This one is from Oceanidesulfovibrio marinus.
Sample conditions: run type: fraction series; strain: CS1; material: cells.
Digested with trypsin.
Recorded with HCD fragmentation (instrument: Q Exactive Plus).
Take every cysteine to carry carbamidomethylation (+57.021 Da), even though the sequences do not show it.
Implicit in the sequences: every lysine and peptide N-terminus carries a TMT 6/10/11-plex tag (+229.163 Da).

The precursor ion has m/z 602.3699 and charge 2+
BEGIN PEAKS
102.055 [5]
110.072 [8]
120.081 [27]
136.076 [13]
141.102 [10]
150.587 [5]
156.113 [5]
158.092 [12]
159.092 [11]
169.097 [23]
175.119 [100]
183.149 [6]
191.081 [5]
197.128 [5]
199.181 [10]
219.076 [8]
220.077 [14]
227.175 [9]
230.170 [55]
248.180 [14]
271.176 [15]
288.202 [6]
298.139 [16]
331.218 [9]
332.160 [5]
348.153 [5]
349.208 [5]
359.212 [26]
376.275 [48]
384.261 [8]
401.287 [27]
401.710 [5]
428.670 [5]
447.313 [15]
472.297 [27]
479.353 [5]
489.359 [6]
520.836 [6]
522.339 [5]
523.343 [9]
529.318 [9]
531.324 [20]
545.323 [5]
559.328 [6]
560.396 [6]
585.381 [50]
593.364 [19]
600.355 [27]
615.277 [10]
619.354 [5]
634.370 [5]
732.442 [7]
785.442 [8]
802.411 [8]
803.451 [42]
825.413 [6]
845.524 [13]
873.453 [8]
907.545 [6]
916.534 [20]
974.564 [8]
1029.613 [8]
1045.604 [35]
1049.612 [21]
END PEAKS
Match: LEFLLSPR (prob. 0.60); alternatively ELGVEAK (prob. 0.15)
The fragments do not clearly separate these candidates.
Neutral mass: 1202.725 Da
Assignments (top candidate): 175.12: y1 +R | 585.38: y5 | 472.30: b2 +LE | 619.35: b3 +F | 732.44: b4 +L | 845.52: b5 +L | 1029.61: b7 +SP | 158.09: y1-NH3 | 593.36: p-H2O++ | 102.06: immonium E | 120.08: immonium F | 230.17: whole tag